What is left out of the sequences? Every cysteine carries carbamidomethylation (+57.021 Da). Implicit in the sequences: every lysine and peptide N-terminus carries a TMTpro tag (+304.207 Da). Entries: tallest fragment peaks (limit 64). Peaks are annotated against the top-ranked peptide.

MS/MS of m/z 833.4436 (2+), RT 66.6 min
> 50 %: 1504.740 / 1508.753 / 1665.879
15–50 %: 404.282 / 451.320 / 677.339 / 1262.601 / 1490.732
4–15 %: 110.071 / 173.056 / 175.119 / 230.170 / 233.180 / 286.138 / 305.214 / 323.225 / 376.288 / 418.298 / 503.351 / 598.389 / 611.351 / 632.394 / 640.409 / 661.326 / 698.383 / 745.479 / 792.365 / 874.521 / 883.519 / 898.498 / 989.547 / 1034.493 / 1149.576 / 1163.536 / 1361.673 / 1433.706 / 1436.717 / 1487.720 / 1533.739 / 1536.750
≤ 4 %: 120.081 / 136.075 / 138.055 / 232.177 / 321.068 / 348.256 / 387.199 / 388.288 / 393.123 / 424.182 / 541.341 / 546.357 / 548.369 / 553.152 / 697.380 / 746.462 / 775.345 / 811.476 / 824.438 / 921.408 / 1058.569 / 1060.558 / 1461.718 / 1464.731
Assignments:
mz,ion
175.119,y1+ +R
677.339,y5+
792.365,y6+ +D
921.408,y7+ +E
1034.493,y8+ +L
1163.536,y9+ +E
1262.601,y10+ +V
404.282,b1+ +V
503.351,b2+ +V
632.394,b3+ +E
745.479,b4+ +L
874.521,b5+ +E
989.547,b6+ +D
1149.576,b7+ +C
387.199,y3-NH3+
775.345,y6-NH3+
376.288,a1+
824.438,prec-H2O++
1665.879,prec+
305.214,tag ion
Rank 1: VVELEDCITQR
Reliability: high, 99%
Calculated mass: 1664.8728 Da
Precursor mass error: -0.1 ppm
Explained intensity: 42%
Bonds covered: 8 of 10
Protein match: Golgin subfamily A member 4 (Golga4, Q5U4E6)
Protein's organism: Rattus norvegicus
Precursor neutral mass: 1664.873 Da

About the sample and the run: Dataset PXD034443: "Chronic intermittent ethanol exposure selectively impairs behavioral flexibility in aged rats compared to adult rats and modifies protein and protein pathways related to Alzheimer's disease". The sample analysed here came from Rattus norvegicus. Sample conditions: material: hippocampus; time: aged (70 weeks old at start); tmt mix: ethanol gavage and water gavage rats; fraction: 17. The proteins underwent trypsin digestion. Mass spectrometer used: Q Exactive HF.